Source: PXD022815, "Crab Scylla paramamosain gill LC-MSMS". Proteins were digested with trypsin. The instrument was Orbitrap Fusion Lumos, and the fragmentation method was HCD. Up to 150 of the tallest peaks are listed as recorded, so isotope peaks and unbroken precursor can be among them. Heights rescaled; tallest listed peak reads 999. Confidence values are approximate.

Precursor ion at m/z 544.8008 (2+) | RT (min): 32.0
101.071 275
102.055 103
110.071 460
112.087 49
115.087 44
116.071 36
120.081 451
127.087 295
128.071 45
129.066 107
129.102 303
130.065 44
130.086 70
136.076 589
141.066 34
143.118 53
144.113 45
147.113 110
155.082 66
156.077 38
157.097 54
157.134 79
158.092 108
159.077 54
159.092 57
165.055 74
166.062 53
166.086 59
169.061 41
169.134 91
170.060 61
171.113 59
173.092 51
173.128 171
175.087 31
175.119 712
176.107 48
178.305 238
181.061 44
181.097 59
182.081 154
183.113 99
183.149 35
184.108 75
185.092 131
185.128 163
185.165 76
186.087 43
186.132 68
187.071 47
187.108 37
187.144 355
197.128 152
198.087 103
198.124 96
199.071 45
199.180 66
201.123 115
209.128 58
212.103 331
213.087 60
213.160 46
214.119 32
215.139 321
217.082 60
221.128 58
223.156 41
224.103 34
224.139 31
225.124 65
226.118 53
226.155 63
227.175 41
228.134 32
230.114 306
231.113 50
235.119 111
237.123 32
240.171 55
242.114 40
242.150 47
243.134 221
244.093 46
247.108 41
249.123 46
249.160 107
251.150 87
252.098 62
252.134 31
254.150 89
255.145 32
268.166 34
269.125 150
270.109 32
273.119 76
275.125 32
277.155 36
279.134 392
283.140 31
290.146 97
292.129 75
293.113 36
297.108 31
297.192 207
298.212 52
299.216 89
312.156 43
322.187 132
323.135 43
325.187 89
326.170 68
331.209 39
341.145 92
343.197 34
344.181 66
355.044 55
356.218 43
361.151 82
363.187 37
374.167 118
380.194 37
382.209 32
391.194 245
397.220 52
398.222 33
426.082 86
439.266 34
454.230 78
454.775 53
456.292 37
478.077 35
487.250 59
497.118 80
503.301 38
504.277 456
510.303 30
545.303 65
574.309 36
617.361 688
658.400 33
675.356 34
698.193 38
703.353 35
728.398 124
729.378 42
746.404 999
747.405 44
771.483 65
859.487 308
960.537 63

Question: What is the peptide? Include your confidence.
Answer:
1) GATLEIITDR (secure, 99%)

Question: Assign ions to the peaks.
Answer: 175.119 y1 +R | 290.146 y2 +D | 391.194 y3 +T | 504.277 y4 +I | 617.361 y5 +I | 746.404 y6 +E | 859.487 y7 +L | 960.537 y8 +T | 129.066 b2 +GA | 230.114 b3 +T | 343.197 b4 +L | 158.092 y1-NH3 | 273.119 y2-NH3 | 374.167 y3-NH3 | 487.250 y4-NH3 | 728.398 y6-H2O | 729.378 y6-NH3 | 212.103 b3-H2O | 325.187 b4-H2O | 454.230 b5-H2O | 101.071 a2 | 326.170 int. TLE-H2O | 344.181 int. TLE | 356.218 int. LEI | 102.055 E immonium | 112.087 R-NH3 immonium | 747.405 y6 isotope